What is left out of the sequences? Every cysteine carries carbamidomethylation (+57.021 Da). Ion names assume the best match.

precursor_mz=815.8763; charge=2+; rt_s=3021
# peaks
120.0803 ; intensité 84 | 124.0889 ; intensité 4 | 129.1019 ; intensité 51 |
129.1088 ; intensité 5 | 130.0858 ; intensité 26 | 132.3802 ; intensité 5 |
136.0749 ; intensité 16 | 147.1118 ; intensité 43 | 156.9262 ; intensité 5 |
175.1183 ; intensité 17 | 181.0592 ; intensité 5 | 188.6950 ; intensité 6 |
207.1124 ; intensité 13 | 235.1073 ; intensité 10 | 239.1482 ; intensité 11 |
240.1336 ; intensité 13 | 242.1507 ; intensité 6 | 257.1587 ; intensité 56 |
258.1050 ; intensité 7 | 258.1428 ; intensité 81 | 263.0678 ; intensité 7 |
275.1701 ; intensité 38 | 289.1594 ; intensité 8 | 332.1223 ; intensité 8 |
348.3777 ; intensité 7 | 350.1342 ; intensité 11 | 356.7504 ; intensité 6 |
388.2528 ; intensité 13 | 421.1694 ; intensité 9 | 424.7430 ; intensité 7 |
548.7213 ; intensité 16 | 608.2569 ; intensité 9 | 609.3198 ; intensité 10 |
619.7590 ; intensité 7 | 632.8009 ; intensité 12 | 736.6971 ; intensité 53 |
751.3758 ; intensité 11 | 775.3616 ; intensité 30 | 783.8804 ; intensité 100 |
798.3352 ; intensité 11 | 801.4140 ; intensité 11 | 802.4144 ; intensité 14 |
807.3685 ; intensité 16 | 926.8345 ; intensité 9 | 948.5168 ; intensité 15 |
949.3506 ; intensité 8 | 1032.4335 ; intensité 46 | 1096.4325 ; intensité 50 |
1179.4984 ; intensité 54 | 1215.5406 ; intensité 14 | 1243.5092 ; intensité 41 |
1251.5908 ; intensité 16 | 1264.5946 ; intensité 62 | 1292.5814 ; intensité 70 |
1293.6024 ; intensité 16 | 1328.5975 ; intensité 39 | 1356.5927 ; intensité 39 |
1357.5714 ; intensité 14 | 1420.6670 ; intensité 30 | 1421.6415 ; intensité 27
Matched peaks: 120.0803 [imm. F] | 129.1019 [y(1)-H2O] | 130.0858 [y(1)-NH3] | 147.1118 [y(1)] | 207.1124 [a(2)] | 235.1073 [b(2)] | 242.1507 [internal-IQ] | 257.1587 [y(2)-H2O] | 258.1050 [internal-QE] | 258.1428 [y(2)-NH3] | 263.0678 [internal-M[Oxidation]D] | 275.1701 [y(2)] | 332.1223 [b(3)-H2O] | 350.1342 [b(3)] | 388.2528 [y(3)] | 421.1694 [b(4)] | 548.7213 [b(9)^2] | 632.8009 [y(10)-NH3^2] | 783.8804 [prec-CH4SO^2] | 807.3685 [prec-NH3^2] | 948.5168 [y(7)] | 1032.4335 [b(9)-CH4SO] | 1096.4325 [b(9)] | 1179.4984 [b(10)-CH4SO] | 1243.5092 [b(10)] | 1264.5946 [y(10)-NH3] | 1292.5814 [b(11)-CH4SO] | 1328.5975 [a(11)] | 1356.5927 [b(11)]
Proposed peptide: FSDAM[Oxidation]DRQEFIQK
Estimated confidence: secure
Modifications: oxidation on M5
Elemental formula: C70H107N19O24S
Calculated mass: 1629.7457 Da
Explained intensity: 72%
Cleavages seen: 8 of 12
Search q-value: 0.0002
Taxon: Mytilus edulis
Measured neutral mass: 1629.738 Da
Order taken from the database: F1-S2, M5-D6, R7-E9

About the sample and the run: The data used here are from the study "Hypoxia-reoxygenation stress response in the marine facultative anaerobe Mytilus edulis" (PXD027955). Organism: Mytilus edulis. Experimental condition: material: digestive gland mitochondria; extract: phosphoprotein enrichment; treatment: normoxic control. Protease: trypsin. The peptides were measured on Q Exactive.